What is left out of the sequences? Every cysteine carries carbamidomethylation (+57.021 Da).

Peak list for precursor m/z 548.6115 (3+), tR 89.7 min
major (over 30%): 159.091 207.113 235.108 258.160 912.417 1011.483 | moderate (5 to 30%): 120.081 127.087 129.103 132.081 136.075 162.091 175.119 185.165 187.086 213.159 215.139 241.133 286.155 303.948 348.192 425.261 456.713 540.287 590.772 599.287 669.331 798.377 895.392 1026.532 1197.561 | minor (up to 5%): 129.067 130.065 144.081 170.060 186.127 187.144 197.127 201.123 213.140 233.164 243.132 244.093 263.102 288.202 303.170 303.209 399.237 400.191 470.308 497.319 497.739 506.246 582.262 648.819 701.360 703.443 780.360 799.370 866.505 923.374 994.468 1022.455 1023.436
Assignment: SFLVWVNEEDHLR [secure]
Modifications: none; Monoisotopic mass: 1642.8104 Da; Share of listed intensity explained: 77%; Cleavages seen: 11 of 12; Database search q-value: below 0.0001; Protein: Creatine kinase M-type (Ckm, P07310); Location: 224-236; Precursor neutral mass: 1642.813 Da; Order not fixed by the main ion series: S1-F2
Assigned peaks: imm F 120.081; imm W 159.091; y1 175.119; int LV-CO 185.165; a2 207.113; int LV 213.159; b2 235.108; int NE 244.093; int VW-CO 258.160; int VW 286.155; y2 288.202; b3 348.192; int LVW 399.237; y3 425.261; y7(2+) 456.713; y8(2+) 506.246; y4 540.287; y9-NH3(2+) 590.772; y9(2+) 599.287; y10(2+) 648.819; y5 669.331; y6-H2O 780.360; y6 798.377; y7-NH3 895.392; y7 912.417; y8-NH3 994.468; y8 1011.483; y9 1197.561

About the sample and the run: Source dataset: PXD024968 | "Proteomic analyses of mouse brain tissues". The sample was prepared from Mus musculus. The peptides result from digestion with trypsin. The instrument was Q Exactive HF, and the fragmentation method was HCD.